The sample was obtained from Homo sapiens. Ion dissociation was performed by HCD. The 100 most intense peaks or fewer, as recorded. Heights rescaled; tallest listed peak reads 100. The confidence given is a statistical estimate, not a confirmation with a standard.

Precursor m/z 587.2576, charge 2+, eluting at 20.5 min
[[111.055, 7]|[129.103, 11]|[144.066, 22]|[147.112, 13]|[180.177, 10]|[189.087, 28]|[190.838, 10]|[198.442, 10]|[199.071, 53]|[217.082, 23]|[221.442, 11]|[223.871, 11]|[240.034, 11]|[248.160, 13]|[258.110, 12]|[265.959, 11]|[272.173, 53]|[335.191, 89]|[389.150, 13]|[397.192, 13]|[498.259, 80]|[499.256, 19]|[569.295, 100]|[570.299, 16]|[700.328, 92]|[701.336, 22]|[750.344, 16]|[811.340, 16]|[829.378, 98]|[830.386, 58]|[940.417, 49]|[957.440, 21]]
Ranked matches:
#1 DTQEMAYSTK (99%)
Monoisotopic mass: 1172.5020 Da
Precursor error: -1.1 ppm
Matched intensity: 78%
Cleavages seen: 8 of 9
Source protein: General transcription and DNA repair factor IIH helicase/translocase subunit XPB (ERCC3, P19447)
Protein positions: 666-675
Species: Homo sapiens
Neutral mass: 1172.501 Da
Residues the ladder does not order: D1-T2
Fragment assignments: 129.103 (y1-H2O), 147.112 (y1), 189.087 (a2), 199.071 (b2-H2O), 217.082 (b2), 248.160 (y2), 258.110 (internal-QE), 335.191 (y3), 389.150 (internal-QEM), 498.259 (y4), 569.295 (y5), 570.299 (y5 M+1), 700.328 (y6), 701.336 (y6 M+1), 829.378 (y7), 830.386 (y7 M+1), 940.417 (y8-NH3), 957.440 (y8)